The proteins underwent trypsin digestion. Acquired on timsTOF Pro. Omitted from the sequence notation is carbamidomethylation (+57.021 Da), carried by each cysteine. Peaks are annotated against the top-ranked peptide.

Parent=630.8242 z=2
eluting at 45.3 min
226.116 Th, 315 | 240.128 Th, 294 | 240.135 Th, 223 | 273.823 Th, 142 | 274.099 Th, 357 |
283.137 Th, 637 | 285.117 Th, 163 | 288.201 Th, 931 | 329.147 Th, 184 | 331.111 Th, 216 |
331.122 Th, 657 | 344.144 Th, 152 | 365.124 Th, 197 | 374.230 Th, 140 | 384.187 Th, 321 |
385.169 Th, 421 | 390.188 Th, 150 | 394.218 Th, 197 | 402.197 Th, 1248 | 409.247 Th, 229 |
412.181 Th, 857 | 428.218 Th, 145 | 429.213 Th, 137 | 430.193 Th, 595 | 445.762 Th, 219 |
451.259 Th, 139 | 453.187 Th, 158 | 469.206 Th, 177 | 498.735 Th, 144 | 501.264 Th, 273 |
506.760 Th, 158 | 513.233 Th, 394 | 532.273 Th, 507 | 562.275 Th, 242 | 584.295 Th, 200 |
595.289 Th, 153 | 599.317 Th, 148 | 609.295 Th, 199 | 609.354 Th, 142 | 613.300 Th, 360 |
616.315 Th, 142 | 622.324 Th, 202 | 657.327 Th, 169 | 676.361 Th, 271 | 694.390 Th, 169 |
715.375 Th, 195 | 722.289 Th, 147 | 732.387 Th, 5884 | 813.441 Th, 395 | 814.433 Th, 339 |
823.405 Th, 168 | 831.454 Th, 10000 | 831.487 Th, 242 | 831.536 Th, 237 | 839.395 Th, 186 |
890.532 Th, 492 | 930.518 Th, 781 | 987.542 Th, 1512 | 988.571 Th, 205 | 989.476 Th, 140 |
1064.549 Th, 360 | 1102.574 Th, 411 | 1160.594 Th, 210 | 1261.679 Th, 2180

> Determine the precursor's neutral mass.
Neutral mass = 2 × (m/z − 1.00728) = 1259.634 Da.

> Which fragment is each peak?
288.201 y2, 532.273 y4, 732.387 y6, 831.454 y7, 930.518 y8, 987.542 y9, 1102.574 y10, 274.099 b3, 331.122 b4, 430.193 b5, 715.375 y6-NH3, 813.441 y7-H2O, 814.433 y7-NH3, 412.181 b5-H2O, 402.197 a5, 622.324 p-NH3(2+), 329.147 int(GDGV), 344.144 int(VED)

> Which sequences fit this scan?
TGDGVVTVEDLR
Probability correct: 99%

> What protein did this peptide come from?
EF-hand domain-containing protein (A0A8C7NFY7, Oncorhynchus mykiss), residues 111 to 122 (not unique: other genes encoding it, 3).

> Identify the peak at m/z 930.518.
The annotation at m/z 930.518 is y8, which stands for the last 8 residues (VVTVEDLR), charge 1+.